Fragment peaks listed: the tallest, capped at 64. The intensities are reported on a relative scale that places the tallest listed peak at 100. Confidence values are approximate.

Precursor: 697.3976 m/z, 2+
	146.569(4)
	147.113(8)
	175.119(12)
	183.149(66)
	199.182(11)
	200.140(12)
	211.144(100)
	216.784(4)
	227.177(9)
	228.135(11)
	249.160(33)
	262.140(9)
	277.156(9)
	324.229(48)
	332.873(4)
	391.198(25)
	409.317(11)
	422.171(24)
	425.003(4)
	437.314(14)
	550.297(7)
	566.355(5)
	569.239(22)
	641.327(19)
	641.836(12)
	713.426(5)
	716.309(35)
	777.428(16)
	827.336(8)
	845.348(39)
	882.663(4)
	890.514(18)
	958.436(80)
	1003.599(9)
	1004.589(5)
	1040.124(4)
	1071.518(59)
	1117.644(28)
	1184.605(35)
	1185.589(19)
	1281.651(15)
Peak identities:
  175.119 y1
  249.160 a2
  277.156 b2
  391.198 b3
  550.297 y4
  777.428 y6
  890.514 y7
  1003.599 y8
  1117.644 y9
Proposed peptides: {"YINILNIFIDR": "secure"}
PTMs: none
Elemental formula: C66H104N16O17
Error: +2.9 ppm
Share of listed intensity explained: 18%
Cleavages seen: 6 of 10
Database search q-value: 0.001
Measured neutral mass: 1392.781 Da
Residues whose order the peaks leave open: Y1-I2, N6-I7, F8-D10
Looks chimeric with: IPLILEFFC[Carbamidomethyl]DK (2+, m/z 697.88): y1 147.113, b2 211.144, y2 262.140, b3 324.229, y3 422.171, b4 437.314, y4 569.239, y5 716.309, y6 845.348, y7 958.436, y8 1071.518, y9 1184.605

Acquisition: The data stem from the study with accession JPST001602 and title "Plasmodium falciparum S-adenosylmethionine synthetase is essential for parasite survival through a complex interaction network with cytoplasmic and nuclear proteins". Recorded for this sample: organism: Plasmodium falciparum; strain: NF54; extract: streptavidin pull-down of biotinylated proteins; method: nanoLC-MS/MS Orbitrap Exploris 480 DDA positive mode. Proteolysis: trypsin. Note that fragmentation was by HCD.